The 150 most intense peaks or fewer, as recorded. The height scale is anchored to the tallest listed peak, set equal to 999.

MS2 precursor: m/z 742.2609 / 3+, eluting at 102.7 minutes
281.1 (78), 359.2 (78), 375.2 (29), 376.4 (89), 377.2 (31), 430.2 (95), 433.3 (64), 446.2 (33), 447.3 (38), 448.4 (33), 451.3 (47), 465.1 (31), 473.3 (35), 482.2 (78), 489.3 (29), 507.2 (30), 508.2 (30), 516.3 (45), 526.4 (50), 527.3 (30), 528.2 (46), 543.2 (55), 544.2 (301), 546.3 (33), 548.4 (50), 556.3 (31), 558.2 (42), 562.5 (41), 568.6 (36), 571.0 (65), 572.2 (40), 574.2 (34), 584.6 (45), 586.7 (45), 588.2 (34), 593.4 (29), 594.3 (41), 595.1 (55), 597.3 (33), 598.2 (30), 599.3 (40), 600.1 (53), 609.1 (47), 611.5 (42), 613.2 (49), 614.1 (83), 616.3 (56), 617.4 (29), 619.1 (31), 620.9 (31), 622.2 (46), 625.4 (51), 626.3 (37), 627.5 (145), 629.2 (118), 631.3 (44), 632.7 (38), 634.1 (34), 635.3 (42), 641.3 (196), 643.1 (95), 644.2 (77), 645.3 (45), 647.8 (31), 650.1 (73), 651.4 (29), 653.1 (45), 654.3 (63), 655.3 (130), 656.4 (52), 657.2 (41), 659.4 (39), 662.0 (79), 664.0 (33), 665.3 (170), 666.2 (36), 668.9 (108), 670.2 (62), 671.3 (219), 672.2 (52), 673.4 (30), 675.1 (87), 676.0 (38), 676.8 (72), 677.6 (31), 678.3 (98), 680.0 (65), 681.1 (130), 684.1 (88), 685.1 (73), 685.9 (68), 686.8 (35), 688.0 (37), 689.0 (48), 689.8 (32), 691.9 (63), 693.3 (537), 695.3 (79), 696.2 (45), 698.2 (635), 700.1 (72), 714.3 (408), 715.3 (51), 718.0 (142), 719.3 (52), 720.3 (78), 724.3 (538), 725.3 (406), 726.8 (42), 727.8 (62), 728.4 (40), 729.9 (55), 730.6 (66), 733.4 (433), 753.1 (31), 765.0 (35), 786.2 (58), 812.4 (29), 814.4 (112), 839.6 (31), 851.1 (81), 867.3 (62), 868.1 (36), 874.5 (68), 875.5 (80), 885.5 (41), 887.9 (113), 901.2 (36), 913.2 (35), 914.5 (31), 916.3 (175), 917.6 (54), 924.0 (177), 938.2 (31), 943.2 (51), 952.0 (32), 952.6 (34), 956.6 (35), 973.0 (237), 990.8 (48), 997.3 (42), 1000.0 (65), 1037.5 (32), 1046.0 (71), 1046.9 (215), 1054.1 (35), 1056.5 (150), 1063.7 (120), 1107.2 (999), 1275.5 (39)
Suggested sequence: [TMT6plex]-EES[Phospho]EES[Phospho]DEDMGFGLFD
Match confidence: 90%
Alternatives: nothing close
Modified residues: a TMT 6/10/11-plex tag on the N-terminus, phosphorylation on S3 and phosphorylation on S6
Bonds covered: 5 of 15
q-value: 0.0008
Residues whose order the peaks leave open: E2-G11, F15-D16
Identified fragments:
  973.0 b14(2+)
  671.3 b9-98(2+)
  924.0 b14-98(2+)
  916.3 b13(2+)
  655.3 y6 or b3
  887.9 b12(2+)
  814.4 b11(2+)
  614.1 b8-98(2+)
  281.1 y2
  359.2 b1

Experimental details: Sample: Homo sapiens. Conditions of this sample: strain: HEK293T; material: cells; extract: phosphopeptide enrichment (Fe-NTA); fraction: 4. The digesting enzyme was trypsin. Spectra were acquired by CID fragmentation; the instrument was Orbitrap Fusion Lumos. MS2 resolution: low (0.5 m/z tolerance).